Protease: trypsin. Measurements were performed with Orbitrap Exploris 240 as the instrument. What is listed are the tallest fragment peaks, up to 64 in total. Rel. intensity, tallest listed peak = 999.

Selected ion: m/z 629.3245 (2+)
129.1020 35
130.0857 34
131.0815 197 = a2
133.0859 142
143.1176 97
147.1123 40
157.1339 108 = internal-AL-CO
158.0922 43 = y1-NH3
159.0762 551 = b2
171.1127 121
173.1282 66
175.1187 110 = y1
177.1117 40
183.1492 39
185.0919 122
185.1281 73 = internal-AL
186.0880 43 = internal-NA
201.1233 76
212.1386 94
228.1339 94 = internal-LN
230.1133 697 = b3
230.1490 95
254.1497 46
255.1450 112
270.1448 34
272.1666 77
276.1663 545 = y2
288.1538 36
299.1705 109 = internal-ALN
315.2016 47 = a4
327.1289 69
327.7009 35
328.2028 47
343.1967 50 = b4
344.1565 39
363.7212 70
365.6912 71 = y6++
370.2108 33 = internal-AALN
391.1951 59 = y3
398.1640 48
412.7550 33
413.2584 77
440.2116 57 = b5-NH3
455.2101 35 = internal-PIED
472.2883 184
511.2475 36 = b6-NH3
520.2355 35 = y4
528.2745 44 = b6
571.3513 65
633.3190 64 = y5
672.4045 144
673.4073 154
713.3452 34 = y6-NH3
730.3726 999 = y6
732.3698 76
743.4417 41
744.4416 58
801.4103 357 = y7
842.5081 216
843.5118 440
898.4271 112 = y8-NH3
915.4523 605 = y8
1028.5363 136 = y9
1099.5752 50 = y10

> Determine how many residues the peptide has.
A total of 12 residues.

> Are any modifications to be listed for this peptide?
No, none.

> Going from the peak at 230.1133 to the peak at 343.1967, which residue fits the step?
Gap 113.0834: leucine or isoleucine (L/I), residue mass 113.0841.

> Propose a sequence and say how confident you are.
* SAALNAPIEDTR (confidence 99%)

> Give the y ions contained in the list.
y1, y2, y3, y4, y5, y6, y7, y8, y9 and y10.

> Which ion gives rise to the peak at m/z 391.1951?
The annotation at m/z 391.1951 is y3, which stands for the last 3 residues (DTR), charge 1+.

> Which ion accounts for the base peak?
That peak, m/z 730.3726, is y6: the last 6 residues (PIEDTR), charge 1+.